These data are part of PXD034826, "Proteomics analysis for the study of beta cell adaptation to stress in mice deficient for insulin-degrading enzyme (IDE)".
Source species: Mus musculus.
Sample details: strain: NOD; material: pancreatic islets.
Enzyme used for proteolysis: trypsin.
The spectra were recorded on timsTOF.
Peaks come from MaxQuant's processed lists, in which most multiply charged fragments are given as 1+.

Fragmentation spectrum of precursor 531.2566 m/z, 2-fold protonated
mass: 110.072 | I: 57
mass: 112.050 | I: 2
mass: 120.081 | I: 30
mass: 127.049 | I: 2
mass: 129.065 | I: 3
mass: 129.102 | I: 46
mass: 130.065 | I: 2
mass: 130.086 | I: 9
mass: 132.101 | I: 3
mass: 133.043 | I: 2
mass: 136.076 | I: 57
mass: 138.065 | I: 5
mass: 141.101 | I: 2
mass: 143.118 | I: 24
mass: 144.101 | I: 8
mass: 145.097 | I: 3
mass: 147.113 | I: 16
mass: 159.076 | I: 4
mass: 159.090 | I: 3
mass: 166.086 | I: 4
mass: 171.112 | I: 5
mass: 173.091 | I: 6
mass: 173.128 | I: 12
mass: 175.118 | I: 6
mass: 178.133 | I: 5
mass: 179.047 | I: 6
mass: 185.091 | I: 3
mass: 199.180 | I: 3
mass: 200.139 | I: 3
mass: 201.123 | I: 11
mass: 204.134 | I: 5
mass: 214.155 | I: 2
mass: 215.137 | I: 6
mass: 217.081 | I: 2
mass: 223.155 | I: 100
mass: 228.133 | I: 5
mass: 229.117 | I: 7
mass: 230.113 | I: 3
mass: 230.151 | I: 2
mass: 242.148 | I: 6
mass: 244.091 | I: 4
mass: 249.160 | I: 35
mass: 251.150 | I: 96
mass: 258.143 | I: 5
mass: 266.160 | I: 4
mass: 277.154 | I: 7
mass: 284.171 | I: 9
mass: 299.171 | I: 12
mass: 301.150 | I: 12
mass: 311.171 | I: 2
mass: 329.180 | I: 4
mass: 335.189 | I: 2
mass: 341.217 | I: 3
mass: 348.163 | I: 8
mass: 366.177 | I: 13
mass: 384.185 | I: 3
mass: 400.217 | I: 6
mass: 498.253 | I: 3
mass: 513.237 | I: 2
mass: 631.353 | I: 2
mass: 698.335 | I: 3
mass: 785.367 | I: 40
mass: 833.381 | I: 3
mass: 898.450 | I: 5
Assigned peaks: 147.113 = y1 +K, 335.189 = y3 +ST, 498.253 = y4 +Y, 698.335 = y6 +AE, 785.367 = y7 +S, 898.450 = y8 +L, 277.154 = b2 +YL, 129.102 = y1-H2O, 130.086 = y1-NH3, 230.151 = y2-H2O, 384.185 = y7-H2O++, 249.160 = a2, 136.076 = Y immonium
Peptide candidates:
#1 YLSAEYSTK - leaning
Observed mass: 1060.499 Da